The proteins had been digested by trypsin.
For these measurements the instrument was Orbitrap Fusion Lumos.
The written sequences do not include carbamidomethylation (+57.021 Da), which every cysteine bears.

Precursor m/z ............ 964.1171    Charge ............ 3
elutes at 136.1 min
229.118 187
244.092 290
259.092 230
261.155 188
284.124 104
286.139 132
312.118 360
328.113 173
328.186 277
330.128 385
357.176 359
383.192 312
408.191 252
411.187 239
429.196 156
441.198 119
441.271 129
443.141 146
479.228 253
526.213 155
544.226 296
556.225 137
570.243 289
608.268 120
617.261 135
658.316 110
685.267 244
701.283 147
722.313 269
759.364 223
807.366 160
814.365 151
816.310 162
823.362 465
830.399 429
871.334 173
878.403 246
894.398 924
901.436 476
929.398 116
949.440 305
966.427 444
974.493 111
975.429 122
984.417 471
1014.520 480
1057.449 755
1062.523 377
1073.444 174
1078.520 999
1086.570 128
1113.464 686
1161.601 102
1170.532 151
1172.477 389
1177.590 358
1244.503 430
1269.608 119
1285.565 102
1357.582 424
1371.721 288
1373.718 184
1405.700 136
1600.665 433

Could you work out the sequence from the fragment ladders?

Neutral precursor mass: 2889.329 Da, from m/z 964.1171 at charge 3+.

In the y series, reading runs from the C-terminus and begins at water plus a proton (19.018):
y2 261.155: +242.137 = a gap that could be E + L/I, or K + N
y3 408.191: +147.036 = M(+15.99)
y4 479.228: +71.037 = A
y5 608.268: +129.040 = E
y6 722.313: +114.045 = N
y7 823.362: +101.049 = T
y8 894.398: +71.036 = A
y10 1078.520: +184.122 = a gap that could be A + L/I
y11 1177.590: +99.070 = V
y13 1405.700: +228.110 = a gap that could be D + L/I, or E + V, or M + P
Gap between the last y ion and the whole peptide (MH+): 1484.64 = unidentified residues

From a start of one proton (1.007), the b ions read from the N-terminal end:
b2 259.092: +258.085 = maybe E + E
b3 330.128: +71.036 = A
b4 429.196: +99.068 = V
b5 544.226: +115.030 = D
b ion 871.334: +327.108 = unidentified residues
b ion 984.417: +113.083 = L/I
b ion 1113.464: +129.047 = E
b ion 1244.503: +131.039 = M
b ion 1357.582: +113.079 = L/I
b ion 1600.665: +243.083 = a gap that could be D + Q, or E + N, or G + W

Joining the ladders at b 1357.582 and y 1405.700: 128.06 = Q
Joining the ladders at b 1600.665 and y 1405.700: 115.02 = D
Joining the ladders at b 1600.665 and y 1177.590: 113.09 = L/I

Putting the steps together: [258.085 Da]AVD[327.108 Da]LEMLQDLV[184.122 Da]ATNEAM[Oxidation][242.137 Da]. This is not a full sequence. Each L may be isoleucine.

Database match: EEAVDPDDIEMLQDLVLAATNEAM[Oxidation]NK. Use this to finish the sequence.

- EE: calculated 258.085, observed 258.085
- PDD: calculated 327.107, observed 327.108
- LA: calculated 184.121, observed 184.122
- NK: calculated 242.138, observed 242.137
Its calculated mass is 2889.326 Da, and the precursor gives 2889.329.

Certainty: firm
Peaks accounted for: y10 at 1078.520 | y8 at 894.398 | b10 at 1113.464 | y10-CH4SO at 1014.520 | y9-CH4SO at 901.436 | b9 at 984.417 | y7 at 823.362 | b14 at 1600.665 | b11 at 1244.503 | y8-CH4SO at 830.399 | b12 at 1357.582 | b3 at 330.128 | b3-H2O at 312.118 | int(LQD) at 357.176 | y11 at 1177.590 | int(AVDP) at 383.192 | b5 at 544.226 | int(QD) at 244.092 | int(PDDIE) at 570.243 | int(DLV) at 328.186 | y6 at 722.313 | y4 at 479.228 | y3 at 408.191 | b4-H2O at 411.187 | b2 at 259.092 | y7-CH4SO at 759.364 | y2 at 261.155 | int(DI) at 229.118 | int(DPD) at 328.113 | b8 at 871.334 | b4 at 429.196 | b5-H2O at 526.213 | int(PDDIEM) at 701.283 | int(DPDD) at 443.141 | y13 at 1405.700 | int(AVD) at 286.139 | int(DLVL) at 441.271 | y5 at 608.268 | int(PDDI) at 441.198 | y6-CH4SO at 658.316